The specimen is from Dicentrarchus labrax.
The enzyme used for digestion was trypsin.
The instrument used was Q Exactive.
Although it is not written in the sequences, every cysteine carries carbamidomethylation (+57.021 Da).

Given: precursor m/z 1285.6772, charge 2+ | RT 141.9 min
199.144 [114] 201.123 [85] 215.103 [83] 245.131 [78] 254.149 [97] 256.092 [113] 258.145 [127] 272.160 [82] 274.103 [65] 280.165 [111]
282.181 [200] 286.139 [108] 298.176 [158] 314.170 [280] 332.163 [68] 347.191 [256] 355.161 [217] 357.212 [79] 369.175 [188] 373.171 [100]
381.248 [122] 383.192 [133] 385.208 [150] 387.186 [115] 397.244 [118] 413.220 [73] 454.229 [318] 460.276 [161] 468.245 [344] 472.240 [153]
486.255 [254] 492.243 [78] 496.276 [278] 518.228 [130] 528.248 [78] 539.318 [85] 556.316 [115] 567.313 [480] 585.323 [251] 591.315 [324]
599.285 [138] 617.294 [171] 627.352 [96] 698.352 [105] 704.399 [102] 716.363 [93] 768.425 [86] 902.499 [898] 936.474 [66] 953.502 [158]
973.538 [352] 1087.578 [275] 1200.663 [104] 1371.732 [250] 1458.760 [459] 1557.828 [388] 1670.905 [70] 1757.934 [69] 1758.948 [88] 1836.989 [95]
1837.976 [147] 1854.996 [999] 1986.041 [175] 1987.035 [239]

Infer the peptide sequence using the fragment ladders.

A precursor at m/z 1285.6772 with charge 2+ means a neutral mass of 2569.340 Da.

y series | from C-terminus | start H2O + H+ (19.018):
y ion 347.191: +328.173 = an unresolved gap
y ion 460.276: +113.085 = L/I
y ion 591.315: +131.039 = M
y ion 704.399: +113.084 = L/I
y ion 902.499: +198.100 = a gap that may be P + T (this step gives no order)
y ion 973.538: +71.039 = A
y ion 1087.578: +114.040 = N
y ion 1200.663: +113.085 = L/I
y ion 1371.732: +171.069 = a gap that may be G + N (this step gives no order)
y ion 1458.760: +87.028 = S
y ion 1557.828: +99.068 = V
y ion 1670.905: +113.077 = L/I
y ion 1757.934: +87.029 = S
y ion 1854.996: +97.062 = P
y ion 1986.041: +131.045 = M
Last y ion to whole peptide (MH+): 584.31 = an unresolved gap

b ions in order from the N-terminus, measured from a proton (1.007):
b2 199.144: +198.137 = possibly V + V
b3 314.170: +115.026 = D
b4 385.208: +71.038 = A
b5 472.240: +87.032 = S
b6 585.323: +113.083 = L/I
b7 716.363: +131.040 = M

Sequence with mass gaps: [198.137]DASLMPSLVS[171.069]LNA[198.100]LML[328.173]. Leu and Ile weigh the same, so both are written L.

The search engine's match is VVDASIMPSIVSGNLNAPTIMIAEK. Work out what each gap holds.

VV weighs 198.137, for the gap of 198.137.
GN weighs 171.064, for the gap of 171.069.
PT weighs 198.100, for the gap of 198.100.
AEK weighs 328.175, for the gap of 328.173.
Total: 2569.350 Da calculated, 2569.340 Da from the precursor.

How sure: 99%
Interpreted peaks:
199.144: b_2
201.123: SI internal
215.103: VD internal
245.131: IM internal
254.149: ASI-H2O internal
256.092: DAS-H2O internal
258.145: y_2-H2O
272.160: ASI internal
274.103: DAS internal
280.165: PSI-H2O internal
286.139: VDA internal
298.176: PSI internal
314.170: b_3
332.163: SIM internal
347.191: y_3
357.212: a_4
373.171: VDAS internal
385.208: b_4
387.186: DASI internal
397.244: PSIV internal
454.229: b_5-H2O
460.276: y_4
472.240: b_5
556.316: PTIMI internal
567.313: b_6-H2O
585.323: b_6
591.315: y_5
627.352: PTIMIA internal
698.352: b_7-H2O
704.399: y_6
716.363: b_7
902.499: y_8
973.538: y_9
1087.578: y_10
1200.663: y_11
1371.732: y_13
1458.760: y_14
1557.828: y_15
1670.905: y_16
1757.934: y_17
1758.948: y_17 M+1
1836.989: y_18-H2O
1837.976: y_18-NH3
1854.996: y_18
1986.041: y_19
1987.035: y_19 M+1